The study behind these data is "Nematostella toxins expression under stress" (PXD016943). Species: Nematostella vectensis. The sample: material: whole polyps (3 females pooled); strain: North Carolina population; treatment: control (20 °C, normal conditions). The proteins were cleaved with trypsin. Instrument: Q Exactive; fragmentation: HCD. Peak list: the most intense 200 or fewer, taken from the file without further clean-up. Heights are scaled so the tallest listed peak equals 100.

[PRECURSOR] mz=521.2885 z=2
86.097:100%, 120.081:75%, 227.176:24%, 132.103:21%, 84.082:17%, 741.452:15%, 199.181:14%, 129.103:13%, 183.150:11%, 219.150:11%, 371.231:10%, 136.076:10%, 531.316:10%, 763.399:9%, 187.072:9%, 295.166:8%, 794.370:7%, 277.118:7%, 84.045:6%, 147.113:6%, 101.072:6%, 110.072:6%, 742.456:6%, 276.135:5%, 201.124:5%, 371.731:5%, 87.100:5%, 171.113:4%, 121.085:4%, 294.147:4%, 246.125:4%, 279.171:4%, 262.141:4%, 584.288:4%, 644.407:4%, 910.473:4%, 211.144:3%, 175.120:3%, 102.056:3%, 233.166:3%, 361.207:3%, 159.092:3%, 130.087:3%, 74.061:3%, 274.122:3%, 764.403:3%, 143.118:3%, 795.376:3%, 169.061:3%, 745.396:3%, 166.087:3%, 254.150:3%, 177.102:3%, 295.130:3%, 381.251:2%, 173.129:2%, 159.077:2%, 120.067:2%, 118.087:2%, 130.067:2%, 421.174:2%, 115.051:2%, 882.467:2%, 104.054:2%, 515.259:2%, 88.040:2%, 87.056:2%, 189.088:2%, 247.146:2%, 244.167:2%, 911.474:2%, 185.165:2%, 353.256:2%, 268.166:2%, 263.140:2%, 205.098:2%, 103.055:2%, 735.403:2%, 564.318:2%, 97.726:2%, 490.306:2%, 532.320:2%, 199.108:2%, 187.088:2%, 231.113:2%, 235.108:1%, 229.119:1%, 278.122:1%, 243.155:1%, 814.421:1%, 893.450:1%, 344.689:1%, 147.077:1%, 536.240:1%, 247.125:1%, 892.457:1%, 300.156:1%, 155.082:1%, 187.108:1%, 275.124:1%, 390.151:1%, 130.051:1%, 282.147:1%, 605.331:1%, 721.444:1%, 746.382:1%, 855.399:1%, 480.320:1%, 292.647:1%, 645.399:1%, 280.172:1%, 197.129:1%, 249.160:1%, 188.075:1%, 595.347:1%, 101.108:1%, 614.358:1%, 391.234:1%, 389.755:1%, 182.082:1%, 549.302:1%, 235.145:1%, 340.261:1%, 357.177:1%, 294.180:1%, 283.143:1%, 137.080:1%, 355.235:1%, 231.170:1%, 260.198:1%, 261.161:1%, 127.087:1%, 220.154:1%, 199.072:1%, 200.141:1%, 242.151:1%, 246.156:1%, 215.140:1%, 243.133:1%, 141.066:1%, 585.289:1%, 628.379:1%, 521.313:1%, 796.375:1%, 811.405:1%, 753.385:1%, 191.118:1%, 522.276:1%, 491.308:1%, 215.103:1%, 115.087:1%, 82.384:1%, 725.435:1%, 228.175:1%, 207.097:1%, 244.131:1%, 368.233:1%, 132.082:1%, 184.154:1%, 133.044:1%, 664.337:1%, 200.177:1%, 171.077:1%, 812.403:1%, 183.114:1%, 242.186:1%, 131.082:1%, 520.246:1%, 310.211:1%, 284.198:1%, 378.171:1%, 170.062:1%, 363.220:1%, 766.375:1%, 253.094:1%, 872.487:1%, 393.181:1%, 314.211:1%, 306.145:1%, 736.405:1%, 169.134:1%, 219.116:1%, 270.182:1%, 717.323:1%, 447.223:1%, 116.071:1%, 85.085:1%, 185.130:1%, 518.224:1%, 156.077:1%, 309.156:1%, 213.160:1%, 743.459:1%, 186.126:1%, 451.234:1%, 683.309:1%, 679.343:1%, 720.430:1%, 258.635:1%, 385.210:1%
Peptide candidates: unidentified